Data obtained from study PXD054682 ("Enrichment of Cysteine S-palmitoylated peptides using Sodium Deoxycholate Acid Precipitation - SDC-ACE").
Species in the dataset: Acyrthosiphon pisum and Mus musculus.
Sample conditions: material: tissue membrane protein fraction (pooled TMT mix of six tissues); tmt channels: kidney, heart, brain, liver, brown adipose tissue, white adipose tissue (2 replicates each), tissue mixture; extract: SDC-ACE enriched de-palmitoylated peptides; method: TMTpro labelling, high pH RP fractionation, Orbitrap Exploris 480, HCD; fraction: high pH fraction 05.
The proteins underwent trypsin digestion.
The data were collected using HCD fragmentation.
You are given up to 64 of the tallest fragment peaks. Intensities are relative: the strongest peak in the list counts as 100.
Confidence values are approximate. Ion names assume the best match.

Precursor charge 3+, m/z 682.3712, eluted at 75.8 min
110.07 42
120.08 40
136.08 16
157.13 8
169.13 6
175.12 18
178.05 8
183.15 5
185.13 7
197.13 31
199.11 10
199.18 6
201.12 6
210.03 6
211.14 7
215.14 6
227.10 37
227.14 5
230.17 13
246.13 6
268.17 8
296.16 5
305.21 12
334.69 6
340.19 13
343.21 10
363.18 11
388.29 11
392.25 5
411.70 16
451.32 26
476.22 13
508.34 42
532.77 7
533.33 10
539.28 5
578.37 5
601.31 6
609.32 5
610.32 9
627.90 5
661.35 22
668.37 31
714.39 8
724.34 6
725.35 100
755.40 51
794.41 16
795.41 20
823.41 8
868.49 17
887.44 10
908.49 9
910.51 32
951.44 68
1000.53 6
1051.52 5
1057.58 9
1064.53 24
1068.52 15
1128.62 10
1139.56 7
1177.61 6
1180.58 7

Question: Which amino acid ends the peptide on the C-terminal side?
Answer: Residue: lysine (K).

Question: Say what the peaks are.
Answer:
b(4) 725.35
b(6) 951.44
y(4) 755.40
y(2) 508.34
y(3) 668.37
y(1) 451.32
b(7) 1064.53
b(4)-CH4SO 661.35
y(5) 868.49
internal PEL 340.19
tag ion 305.21
b(6)-CH4SO 887.44
b(3) 610.32
y(3)^2 334.69
b(7)-CH4SO 1000.53
b(8) 1177.61
b(2) 539.28
b(1) 392.25

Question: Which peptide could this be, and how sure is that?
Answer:
#1 [TMTpro]-SM[Oxidation]ADPELLLSC[Carbamidomethyl]GK[TMTpro], 99%